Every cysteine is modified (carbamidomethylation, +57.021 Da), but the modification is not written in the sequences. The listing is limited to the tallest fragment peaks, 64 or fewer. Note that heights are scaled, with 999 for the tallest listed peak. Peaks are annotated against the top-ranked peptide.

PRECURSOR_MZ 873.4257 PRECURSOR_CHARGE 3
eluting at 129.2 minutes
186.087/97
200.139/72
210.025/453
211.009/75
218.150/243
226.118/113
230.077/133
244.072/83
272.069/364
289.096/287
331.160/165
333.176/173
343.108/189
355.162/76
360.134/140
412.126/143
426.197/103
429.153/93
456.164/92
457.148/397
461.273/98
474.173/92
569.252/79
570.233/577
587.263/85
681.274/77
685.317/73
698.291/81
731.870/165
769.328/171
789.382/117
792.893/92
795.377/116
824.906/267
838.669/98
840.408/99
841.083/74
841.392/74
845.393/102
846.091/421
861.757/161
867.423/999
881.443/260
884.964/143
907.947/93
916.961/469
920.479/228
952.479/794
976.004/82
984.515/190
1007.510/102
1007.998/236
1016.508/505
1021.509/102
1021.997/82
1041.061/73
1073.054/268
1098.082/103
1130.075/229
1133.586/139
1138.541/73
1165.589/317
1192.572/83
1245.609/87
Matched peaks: y2 +AK 218.15; y3 +D 333.18; y4 +K 461.27; y13 2+ 731.87; y14 2+ +D 789.38; y15 2+ +A 824.91; y16 2+ +I 881.44; y17 2+ +A 916.96; y18 2+ +A 952.48; y19 2+ +Q 1016.51; y20 2+ +L 1073.05; y21 2+ +N 1130.08; y22 2+ +A 1165.59; y23 2+ +C 1245.61; b2 +QC 289.10; b3 +A 360.13; b4 +N 474.17; b5 +L 587.26; y2-H2O 200.14; y17-CH4SO 2+ 884.96; y17-H2O 2+ 907.95; y18-CH4SO 2+ 920.48; y19-CH4SO 2+ 984.52; y19-H2O 2+ 1007.51; y19-NH3 2+ 1008.00; y22-CH4SO 2+ 1133.59; b2-NH3 272.07; b3-NH3 343.11; b4-H2O 456.16; b4-NH3 457.15; b5-H2O 569.25; b5-NH3 570.23; b6-NH3 698.29; b7-NH3 769.33; b11-H2O 1138.54; b16-H2O 2+ 840.41; parent-H2O 3+ 867.42; internal AN 186.09
Top hit: QCANLQAAIADAEQRGEM[+15.9949]ALKDAK
Chance of being right: 0.99
PTMs: oxidation on M18
Monoisotopic mass: 2617.2588 Da
Precursor error: -1.4 ppm
Explained intensity: 74%
Bond coverage: 14 of 23
Precursor neutral mass: 2617.255 Da
Residues the ladder does not order: A12-L20, A23-K24

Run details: The sample under study is from Homo sapiens. The sample: material: reconstructed human epidermis. The peptides come from proteins digested with trypsin. Instrument used: Q Exactive HF.